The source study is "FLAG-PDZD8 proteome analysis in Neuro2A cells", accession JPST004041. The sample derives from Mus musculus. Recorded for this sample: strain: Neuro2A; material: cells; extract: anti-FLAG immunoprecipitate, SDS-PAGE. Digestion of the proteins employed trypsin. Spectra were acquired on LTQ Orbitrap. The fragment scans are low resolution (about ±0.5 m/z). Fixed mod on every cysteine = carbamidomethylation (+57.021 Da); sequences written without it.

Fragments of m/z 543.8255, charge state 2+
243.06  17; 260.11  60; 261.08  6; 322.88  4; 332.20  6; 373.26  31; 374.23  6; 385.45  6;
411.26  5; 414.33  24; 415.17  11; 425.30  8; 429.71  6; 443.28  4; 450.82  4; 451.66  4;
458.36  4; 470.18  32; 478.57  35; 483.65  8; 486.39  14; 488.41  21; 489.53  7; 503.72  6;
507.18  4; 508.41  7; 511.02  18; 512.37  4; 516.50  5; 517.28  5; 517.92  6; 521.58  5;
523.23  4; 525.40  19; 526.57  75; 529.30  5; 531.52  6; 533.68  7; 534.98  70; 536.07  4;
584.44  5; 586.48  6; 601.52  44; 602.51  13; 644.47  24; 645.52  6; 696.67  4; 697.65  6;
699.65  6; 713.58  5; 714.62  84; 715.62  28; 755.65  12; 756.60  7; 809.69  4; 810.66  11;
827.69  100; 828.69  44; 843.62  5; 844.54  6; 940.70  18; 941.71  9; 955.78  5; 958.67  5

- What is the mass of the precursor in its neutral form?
  1085.636 Da, calculated as (m/z − 1.00728) × 2.

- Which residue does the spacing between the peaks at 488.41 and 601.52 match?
  That is a gap of 113.11, so it matches leucine or isoleucine (L/I) (residue mass 113.08).

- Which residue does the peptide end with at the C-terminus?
  Lysine, K.

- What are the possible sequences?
  MQIIIRGQK (firm, 99%)

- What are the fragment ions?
  827.69 = y7 | 714.62 = y6 | 534.98 = prec-H2O^2 | 260.11 = b2 | 601.52 = y5 | 828.69 = y7 iso1 | 478.57 = y8^2 | 373.26 = b3 | 715.62 = y6 iso1 | 414.33 = y7^2 | 488.41 = y4 | 940.70 = b8 | 243.06 = b2-NH3 | 486.39 = b4 | 602.51 = y5 iso1 | 755.65 = b6 | 810.66 = y7-NH3 | 941.71 = b8 iso1 | 489.53 = y4 iso1 | 756.60 = b6 iso1 | 332.20 = y3 | 697.65 = y6-NH3 | 374.23 = b3 iso1 | 584.44 = y5-NH3 | 955.78 = y8 | 809.69 = y7-H2O | 458.36 = a4

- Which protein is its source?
  MORC family CW-type zinc finger protein 3 (Morc3, F7BJB9), residues 264 to 272.

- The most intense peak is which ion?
  At m/z 827.69 the ion is y7, which denotes the last 7 residues (IIIRGQK), charge 1+.

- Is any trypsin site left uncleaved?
  1 in total, after R6.